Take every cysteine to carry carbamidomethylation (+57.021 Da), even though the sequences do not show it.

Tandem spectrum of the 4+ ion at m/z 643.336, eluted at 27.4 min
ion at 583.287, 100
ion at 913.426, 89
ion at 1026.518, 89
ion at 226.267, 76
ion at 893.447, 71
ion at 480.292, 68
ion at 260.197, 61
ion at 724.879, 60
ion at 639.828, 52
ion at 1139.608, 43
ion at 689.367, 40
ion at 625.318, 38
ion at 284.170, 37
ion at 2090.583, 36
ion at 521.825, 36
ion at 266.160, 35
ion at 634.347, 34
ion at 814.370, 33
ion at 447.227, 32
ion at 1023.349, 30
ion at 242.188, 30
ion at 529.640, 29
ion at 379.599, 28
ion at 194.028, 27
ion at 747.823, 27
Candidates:
#1 KITAYHEGGHALVAAASPNSDPVHK: 90%
Chemical formula: C113H176N34O35; Protein: ATP-dependent zinc metalloprotease FtsH (ftsH, A0ABY6I9C2); Residues: 428-452; Protein's organism: Streptomyces peucetius; Measured neutral mass: 2569.315 Da
Annotated peaks:
242.188  b(2)
266.160  y(2)-H2O
284.170  y(2)
447.227  y(8)²⁺
480.292  y(4)
583.287  b(11)²⁺
639.828  b(12)²⁺
689.367  b(13)²⁺
724.879  b(14)²⁺
893.447  y(8)

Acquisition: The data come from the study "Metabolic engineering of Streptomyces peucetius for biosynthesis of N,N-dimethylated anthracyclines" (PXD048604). Source species: Streptomyces peucetius subsp. caesius. Protein cleavage by trypsin. Setup: Q Exactive HF, HCD.